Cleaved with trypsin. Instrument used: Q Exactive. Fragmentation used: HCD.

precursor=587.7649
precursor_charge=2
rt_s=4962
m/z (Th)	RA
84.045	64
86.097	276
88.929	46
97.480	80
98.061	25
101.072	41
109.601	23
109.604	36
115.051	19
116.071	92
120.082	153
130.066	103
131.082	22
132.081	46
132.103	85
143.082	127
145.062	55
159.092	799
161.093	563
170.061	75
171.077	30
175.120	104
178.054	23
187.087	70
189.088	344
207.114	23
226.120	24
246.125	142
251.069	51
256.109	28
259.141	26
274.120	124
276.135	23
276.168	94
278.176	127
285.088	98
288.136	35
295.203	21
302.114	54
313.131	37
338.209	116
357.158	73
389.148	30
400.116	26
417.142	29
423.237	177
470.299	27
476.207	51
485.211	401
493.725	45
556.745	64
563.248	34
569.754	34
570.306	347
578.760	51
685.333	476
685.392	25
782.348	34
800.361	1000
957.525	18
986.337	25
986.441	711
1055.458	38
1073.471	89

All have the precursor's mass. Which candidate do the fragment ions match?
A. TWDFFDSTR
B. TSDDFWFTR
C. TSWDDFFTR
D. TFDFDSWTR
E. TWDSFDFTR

Answer: C
The b and y ions that match come to 4 for A, 7 for B, 10 for C, 3 for D and 6 for E.

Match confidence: 0.99
Explained peaks:
y6: 800.361
Imm-W: 159.092
y7: 986.441
a2: 161.093
y5: 685.333
y7-NH3(2+): 485.211
y4: 570.306
b2: 189.088
y3: 423.237
Imm-F: 120.082
internal SW-CO: 246.125
internal SW: 274.120
y1: 175.120
y2: 276.168
y8: 1073.471
b3-H2O: 357.158
internal WD: 302.114
precursor-H2O(2+): 578.760
y7(2+): 493.725
y8-H2O: 1055.458
y6-H2O: 782.348
internal SWD: 389.148
b2-H2O: 171.077
internal WDD: 417.142
internal SW-H2O: 256.109
y2-NH3: 259.141